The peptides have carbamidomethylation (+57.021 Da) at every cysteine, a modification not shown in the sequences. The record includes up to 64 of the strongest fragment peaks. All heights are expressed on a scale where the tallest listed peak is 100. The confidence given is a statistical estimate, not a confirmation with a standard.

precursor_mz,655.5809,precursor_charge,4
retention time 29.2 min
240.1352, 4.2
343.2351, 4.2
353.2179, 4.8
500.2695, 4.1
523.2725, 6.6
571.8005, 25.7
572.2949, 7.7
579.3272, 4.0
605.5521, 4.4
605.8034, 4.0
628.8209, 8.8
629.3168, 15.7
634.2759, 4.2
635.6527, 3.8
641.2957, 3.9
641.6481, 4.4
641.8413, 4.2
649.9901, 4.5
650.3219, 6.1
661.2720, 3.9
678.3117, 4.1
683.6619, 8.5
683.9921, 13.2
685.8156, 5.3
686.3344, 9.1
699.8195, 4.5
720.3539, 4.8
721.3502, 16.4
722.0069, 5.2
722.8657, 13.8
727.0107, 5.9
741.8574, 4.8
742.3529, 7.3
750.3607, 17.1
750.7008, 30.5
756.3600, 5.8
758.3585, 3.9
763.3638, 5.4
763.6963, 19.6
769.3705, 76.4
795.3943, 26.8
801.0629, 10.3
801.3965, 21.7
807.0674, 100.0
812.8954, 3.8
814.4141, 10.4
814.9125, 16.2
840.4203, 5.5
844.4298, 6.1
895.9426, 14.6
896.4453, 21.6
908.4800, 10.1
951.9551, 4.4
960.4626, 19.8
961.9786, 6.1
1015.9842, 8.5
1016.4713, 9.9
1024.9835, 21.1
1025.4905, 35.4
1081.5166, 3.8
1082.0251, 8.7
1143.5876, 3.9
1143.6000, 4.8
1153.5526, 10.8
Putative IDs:
* TVIGSIEEYKQDNPHLTDRFEK	almost certain
Mods: none
Calculated mass: 2618.2976 Da
Share of listed intensity explained: 69%
Backbone bonds with an ion: 15 of 21
Precursor neutral mass: 2618.294 Da
Marked peaks: [(353.2179, "b4-18"), (523.2725, "y8^2+"), (571.8005, "y9^2+"), (579.3272, "y4"), (605.5521, "y20^4+"), (605.8034, "y20^4+ M+1"), (628.8209, "y10^2+"), (683.6619, "y16^3+"), (683.9921, "y16^3+ M+1"), (686.3344, "y11^2+"), (721.3502, "y17^3+"), (741.8574, "y12-17^2+"), (742.3529, "y12-17^2+ M+1"), (750.3607, "y12^2+"), (769.3705, "y19^3+"), (795.3943, "y6"), (807.0674, "y20^3+"), (814.4141, "y13^2+"), (814.9125, "y13^2+ M+1"), (895.9426, "y14^2+"), (896.4453, "y14^2+ M+1"), (908.4800, "y7"), (951.9551, "y15-17^2+"), (960.4626, "y15^2+"), (1015.9842, "y16-18^2+"), (1016.4713, "y16-17^2+"), (1024.9835, "y16^2+"), (1025.4905, "y16^2+ M+1"), (1081.5166, "y17^2+"), (1082.0251, "y17^2+ M+1"), (1153.5526, "y19^2+")]

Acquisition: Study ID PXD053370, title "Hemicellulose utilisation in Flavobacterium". Species sampled: Flavobacterium sp. F52. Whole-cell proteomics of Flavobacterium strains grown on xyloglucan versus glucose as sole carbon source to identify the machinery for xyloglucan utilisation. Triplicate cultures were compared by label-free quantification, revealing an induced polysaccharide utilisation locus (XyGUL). Conditions of this sample: strain: DSM2064 (UW101); material: whole cells; medium: minimal A medium with xyloglucan. Protease used: trypsin. Tandem mass spectra were obtained on Orbitrap Fusion.